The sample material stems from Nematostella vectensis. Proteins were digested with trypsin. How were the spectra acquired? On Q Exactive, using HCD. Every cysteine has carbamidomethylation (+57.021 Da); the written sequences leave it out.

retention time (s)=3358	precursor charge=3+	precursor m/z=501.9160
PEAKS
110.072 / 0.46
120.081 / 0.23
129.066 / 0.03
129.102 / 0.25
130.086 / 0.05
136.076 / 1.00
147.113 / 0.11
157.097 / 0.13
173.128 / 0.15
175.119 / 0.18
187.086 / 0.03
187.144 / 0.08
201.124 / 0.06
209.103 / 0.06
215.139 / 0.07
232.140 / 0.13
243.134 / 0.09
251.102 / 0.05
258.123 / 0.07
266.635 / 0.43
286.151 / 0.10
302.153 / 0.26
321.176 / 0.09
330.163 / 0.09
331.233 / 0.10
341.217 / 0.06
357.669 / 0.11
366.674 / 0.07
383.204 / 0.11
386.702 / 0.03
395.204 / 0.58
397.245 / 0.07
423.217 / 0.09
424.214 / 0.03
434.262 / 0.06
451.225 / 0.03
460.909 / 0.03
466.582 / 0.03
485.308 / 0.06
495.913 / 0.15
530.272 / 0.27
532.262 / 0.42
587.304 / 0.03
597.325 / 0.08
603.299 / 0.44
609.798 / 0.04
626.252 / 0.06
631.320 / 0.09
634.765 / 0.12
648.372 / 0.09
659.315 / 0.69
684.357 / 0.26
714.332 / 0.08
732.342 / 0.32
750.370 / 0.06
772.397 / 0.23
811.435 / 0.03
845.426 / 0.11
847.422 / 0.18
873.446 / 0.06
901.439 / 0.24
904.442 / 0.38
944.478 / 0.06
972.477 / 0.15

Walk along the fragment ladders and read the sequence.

Precursor m/z 501.9160 at 3+ works out to 1502.726 Da neutral mass.

y series, read from the C-terminus, beginning at water plus a proton (19.018):
y1 175.119: +156.101 = R
y2 232.140: +57.021 = G
y3 395.204: +163.064 = Y
y4 532.262: +137.058 = H
y5 603.299: +71.037 = A
y6 732.342: +129.043 = E
y7 845.426: +113.084 = L/I
Delta mass, final y ion to intact peptide (MH+): 658.31 = an open gap

b ladder from the N-terminus, baseline proton = 1.007:
b2 286.151: +285.144 = a gap (could be E + R, or V + W, in either order)
b3 383.204: +97.053 = P
b4 530.272: +147.068 = F
b5 659.315: +129.043 = E
b6 772.397: +113.082 = L/I
b7 901.439: +129.042 = E
b8 972.477: +71.038 = A

Reading, N- to C-terminus: (285.144 Da)PFELEAHYGR (unresolved stretches are given as masses). Any L could be I.

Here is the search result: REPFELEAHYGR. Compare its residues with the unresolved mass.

RE weighs 285.144, for the gap of 285.144.
The whole peptide comes to 1502.727 Da, against 1502.726 measured.

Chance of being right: 0.99
Peaks accounted for: {"110.072": "immonium H", "120.081": "immonium F", "136.076": "immonium Y", "175.119": "y1", "209.103": "internal AH", "215.139": "internal EL-CO", "232.140": "y2", "243.134": "internal EL", "258.123": "y4-NH3 2+", "266.635": "y4 2+", "286.151": "b2", "302.153": "y5 2+", "330.163": "b5 2+", "357.669": "y6-H2O 2+", "366.674": "y6 2+", "383.204": "b3", "386.702": "b6 2+", "395.204": "y3", "423.217": "y7 2+", "451.225": "b7 2+", "495.913": "parent-H2O 3+", "530.272": "b4", "532.262": "y4", "603.299": "y5", "609.798": "y10 2+", "631.320": "a5", "659.315": "b5", "714.332": "y6-H2O", "732.342": "y6", "772.397": "b6", "845.426": "y7", "873.446": "a7", "901.439": "b7", "944.478": "a8", "972.477": "b8"}